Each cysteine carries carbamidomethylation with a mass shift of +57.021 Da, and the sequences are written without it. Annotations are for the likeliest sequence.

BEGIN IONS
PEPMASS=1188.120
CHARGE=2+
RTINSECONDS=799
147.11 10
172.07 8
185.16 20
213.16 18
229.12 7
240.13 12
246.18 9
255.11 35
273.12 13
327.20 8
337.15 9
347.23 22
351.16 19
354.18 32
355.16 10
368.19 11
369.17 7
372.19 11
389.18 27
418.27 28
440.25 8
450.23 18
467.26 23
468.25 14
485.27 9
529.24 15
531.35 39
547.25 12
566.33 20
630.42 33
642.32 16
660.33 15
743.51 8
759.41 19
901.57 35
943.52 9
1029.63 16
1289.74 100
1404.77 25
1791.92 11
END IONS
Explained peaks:
mz,ion
147.11,y1
246.18,y2
347.23,y3
418.27,y4
531.35,y5
630.42,y6
743.51,y7
901.57,y9
1029.63,y10
1289.74,y12
1404.77,y13
213.16,b2
327.20,b3
485.27,b5
467.26,b5-H2O
566.33,b6-H2O
185.16,a2
172.07,NG internal
229.12,VE internal
255.11,NGT-H2O internal
273.12,NGT internal
372.19,NGTV internal
389.18,PYQ internal
547.25,PYQGT internal
660.33,PYQGTI internal
Best match: VLNGTVEEEDPYQGTIVLATVK
Probability correct: 0.99
PTMs: none
Explained intensity: 72%
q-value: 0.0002

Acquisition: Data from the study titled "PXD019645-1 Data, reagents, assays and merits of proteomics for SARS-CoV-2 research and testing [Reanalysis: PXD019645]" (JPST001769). The protein sample was treated with trypsin for digestion. MS instrument: Orbitrap Fusion Lumos.